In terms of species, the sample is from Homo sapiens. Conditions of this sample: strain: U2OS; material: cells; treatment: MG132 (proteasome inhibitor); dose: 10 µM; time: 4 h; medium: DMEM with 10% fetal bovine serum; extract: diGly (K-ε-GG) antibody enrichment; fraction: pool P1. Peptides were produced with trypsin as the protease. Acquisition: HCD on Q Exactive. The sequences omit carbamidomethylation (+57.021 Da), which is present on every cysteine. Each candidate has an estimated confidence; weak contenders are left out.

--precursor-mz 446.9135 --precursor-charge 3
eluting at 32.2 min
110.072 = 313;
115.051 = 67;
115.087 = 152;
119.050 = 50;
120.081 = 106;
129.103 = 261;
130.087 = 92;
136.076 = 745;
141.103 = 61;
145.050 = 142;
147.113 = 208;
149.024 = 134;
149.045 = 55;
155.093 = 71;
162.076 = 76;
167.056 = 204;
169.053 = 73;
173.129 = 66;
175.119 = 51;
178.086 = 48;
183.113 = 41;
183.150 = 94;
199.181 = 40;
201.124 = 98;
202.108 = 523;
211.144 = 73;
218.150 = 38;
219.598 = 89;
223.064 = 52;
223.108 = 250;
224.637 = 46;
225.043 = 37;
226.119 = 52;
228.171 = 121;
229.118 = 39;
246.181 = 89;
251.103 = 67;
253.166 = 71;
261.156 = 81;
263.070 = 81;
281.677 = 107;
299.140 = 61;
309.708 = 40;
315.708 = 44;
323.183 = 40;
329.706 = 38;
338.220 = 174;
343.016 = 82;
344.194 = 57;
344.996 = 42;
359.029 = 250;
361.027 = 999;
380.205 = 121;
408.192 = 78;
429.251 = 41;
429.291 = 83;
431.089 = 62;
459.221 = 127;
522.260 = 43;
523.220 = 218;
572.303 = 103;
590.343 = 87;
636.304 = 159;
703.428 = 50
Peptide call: HK(gg)PLLIDM(ox)NK
Chance of being right: 0.99
Alternatives: n/a
Formula: C58H99N17O17S
Error: +4.6 ppm
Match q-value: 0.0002
Species: Homo sapiens
Neutral mass: 1337.719 Da
Matched peaks: [(147.113, "y1+"), (261.156, "y2+"), (408.192, "y3+"), (523.220, "y4+"), (636.304, "y5+"), (380.205, "b2+"), (590.343, "b4+"), (703.428, "b5+"), (129.103, "y1-H2O+"), (130.087, "y1-NH3+"), (344.194, "y3-CH4SO+"), (459.221, "y4-CH4SO+"), (572.303, "y5-CH4SO+"), (110.072, "H immonium")]